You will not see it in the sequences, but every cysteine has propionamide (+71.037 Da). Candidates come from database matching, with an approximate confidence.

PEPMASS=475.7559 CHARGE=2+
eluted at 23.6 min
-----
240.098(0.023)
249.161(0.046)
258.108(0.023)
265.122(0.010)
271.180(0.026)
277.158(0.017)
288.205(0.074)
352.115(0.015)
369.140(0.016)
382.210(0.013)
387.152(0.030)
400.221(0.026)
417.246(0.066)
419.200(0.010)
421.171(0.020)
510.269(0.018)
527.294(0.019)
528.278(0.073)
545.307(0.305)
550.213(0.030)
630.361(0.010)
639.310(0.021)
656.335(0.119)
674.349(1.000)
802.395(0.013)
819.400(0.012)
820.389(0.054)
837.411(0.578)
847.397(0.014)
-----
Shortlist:
- IYQEEIR (prob. 65%)
- LYEQEIR (prob. 25%)
- LYQEEIR (prob. 5%)
Assignments, taking the likeliest candidate:
y5: 674.35
y6: 837.41
y5-H2O: 656.34
y2: 288.21
y4-H2O: 528.28
y3: 417.25
y6-NH3: 820.39
a2: 249.16
QEE internal: 387.15
YQEE internal: 550.21
y2-NH3: 271.18
y3-NH3: 400.22
QE internal: 258.11
QE-H2O internal: 240.10
YQE internal: 421.17
b2: 277.16
QEE-H2O internal: 369.14
y6-H2O: 819.40

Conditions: The sample was obtained from Homo sapiens. Sample conditions: material: cerebral cortex; clinical group: Alzheimer disease; extract: sarkosyl-insoluble fraction. Enzymatic digestion was performed using trypsin. Mass spectrometer used: timsTOF Pro.